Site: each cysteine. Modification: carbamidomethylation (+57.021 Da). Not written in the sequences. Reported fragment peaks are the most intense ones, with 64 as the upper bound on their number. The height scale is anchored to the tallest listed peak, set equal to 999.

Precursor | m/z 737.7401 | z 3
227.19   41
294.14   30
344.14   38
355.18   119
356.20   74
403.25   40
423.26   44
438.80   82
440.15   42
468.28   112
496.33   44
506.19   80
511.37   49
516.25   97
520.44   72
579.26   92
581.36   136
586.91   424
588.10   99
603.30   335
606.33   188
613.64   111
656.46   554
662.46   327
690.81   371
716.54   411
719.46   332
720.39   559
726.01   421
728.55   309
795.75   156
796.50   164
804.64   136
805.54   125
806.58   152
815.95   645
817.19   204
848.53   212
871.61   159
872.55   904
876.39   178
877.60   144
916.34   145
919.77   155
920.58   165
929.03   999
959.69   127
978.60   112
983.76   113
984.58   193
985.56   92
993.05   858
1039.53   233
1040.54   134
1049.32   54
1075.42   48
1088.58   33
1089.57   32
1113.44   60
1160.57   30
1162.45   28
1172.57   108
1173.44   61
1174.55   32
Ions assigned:
403.25	y3 +M[+15.9949]TK[+8.0142]
516.25	y4 +L
603.30	y5 +S
716.54	y6 +L
1075.42	y9 +EET
1172.57	y10 +P
586.91	y10++
815.95	y13++ +ER[+10.0083]Y
872.55	y14++ +I
929.03	y15++ +I
993.05	y16++ +Q
662.46	y16+++
227.19	b2 +LL
355.18	b3 +Q
468.28	b4 +I
581.36	b5 +I
876.39	b7 +ER[+10.0083]
438.80	b7++
1039.53	b8 +Y
520.44	b8++
978.60	b16++
440.15	a4
848.53	b14++ or a7
1040.54	b8 13C
1173.44	y10 13C
Interpretation: LLQIIER[+10.0083]YPEETLSLM[+15.9949]TK[+8.0142]
Match confidence: 0.99
Runners-up: none found
PTMs: a heavy SILAC label on R7, oxidation on M16 and a heavy SILAC label on K18
Matched intensity: 53%
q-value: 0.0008
Observed mass: 2210.198 Da
Residues the ladder does not order: E6-R7, E10-T12, T17-K18

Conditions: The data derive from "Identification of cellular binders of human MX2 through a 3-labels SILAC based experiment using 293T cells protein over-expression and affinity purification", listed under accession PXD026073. Taxonomy: Homo sapiens. Digestion was done with trypsin. Mass spectrometer used: LTQ Orbitrap Velos. Fragment tolerance: 0.5 m/z.